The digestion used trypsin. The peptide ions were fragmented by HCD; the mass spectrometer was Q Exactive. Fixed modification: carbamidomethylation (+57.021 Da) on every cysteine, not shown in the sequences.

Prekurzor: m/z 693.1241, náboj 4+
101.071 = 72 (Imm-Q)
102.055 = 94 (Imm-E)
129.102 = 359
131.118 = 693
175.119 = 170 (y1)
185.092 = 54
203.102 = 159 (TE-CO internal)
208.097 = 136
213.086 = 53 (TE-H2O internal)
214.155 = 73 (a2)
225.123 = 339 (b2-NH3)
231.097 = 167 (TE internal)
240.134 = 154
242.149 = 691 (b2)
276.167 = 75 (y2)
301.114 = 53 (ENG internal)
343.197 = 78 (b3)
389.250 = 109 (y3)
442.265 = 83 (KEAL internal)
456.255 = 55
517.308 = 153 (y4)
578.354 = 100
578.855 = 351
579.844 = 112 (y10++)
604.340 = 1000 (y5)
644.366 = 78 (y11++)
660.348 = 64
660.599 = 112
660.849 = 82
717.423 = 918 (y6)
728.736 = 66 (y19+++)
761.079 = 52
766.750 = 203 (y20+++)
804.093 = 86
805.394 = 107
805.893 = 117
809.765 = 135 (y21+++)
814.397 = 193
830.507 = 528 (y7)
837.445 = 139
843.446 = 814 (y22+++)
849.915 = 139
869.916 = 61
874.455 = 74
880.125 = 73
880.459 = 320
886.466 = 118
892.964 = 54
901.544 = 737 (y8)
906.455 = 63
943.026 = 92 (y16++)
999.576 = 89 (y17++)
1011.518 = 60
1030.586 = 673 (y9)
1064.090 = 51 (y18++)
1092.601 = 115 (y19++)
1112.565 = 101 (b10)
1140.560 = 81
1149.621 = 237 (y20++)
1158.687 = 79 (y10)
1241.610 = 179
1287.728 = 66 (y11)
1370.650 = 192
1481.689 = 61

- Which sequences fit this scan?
    LQTENGELARQLEEKEALISQLTR	99%

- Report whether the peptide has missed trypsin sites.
  Yes; the enzyme missed 2, after R10 and K15.

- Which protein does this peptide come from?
  Myosin-6 (MYH6, P13533), residues 1282 to 1305.